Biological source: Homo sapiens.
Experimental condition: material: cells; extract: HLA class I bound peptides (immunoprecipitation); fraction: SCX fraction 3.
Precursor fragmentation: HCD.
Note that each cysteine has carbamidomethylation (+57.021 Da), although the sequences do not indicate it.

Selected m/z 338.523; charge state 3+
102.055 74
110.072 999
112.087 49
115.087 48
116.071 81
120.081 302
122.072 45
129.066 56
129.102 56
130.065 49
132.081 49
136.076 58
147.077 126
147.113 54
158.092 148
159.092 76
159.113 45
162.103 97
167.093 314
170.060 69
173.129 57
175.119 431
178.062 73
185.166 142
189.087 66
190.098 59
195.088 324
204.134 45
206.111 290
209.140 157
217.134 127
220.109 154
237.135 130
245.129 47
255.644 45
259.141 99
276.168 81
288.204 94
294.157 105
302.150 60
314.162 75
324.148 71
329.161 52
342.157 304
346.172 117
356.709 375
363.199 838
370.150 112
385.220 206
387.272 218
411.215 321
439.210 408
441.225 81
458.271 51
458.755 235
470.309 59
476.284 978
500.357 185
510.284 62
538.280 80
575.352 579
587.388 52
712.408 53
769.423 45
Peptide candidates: {"PFGHVISTR": 0.99}
Formula: C46H72N14O12
Share of listed intensity explained: 76%
Bond coverage: 8 of 8
Protein's organism: Homo sapiens
Stretches of unproven order: none
Fragment annotation: 175.119 -> y1+; 276.168 -> y2+; 363.199 -> y3+; 476.284 -> y4+; 575.352 -> y5+; 712.408 -> y6+; 356.709 -> y6++; 385.220 -> y7++; 458.755 -> y8++; 245.129 -> b2+; 302.150 -> b3+; 439.210 -> b4+; 220.109 -> b4++; 538.280 -> b5+; 158.092 -> y1-NH3+; 259.141 -> y2-NH3+; 346.172 -> y3-NH3+; 458.271 -> y4-H2O+; 217.134 -> a2+; 411.215 -> a4+; 510.284 -> a5+; 167.093 -> int(GH-CO); 189.087 -> int(ST); 195.088 -> int(GH); 209.140 -> int(HV-CO); 237.135 -> int(HV); 294.157 -> int(GHV); 342.157 -> int(FGH); 441.225 -> int(FGHV); 110.072 -> H immonium; 112.087 -> R-NH3 immonium; 120.081 -> F immonium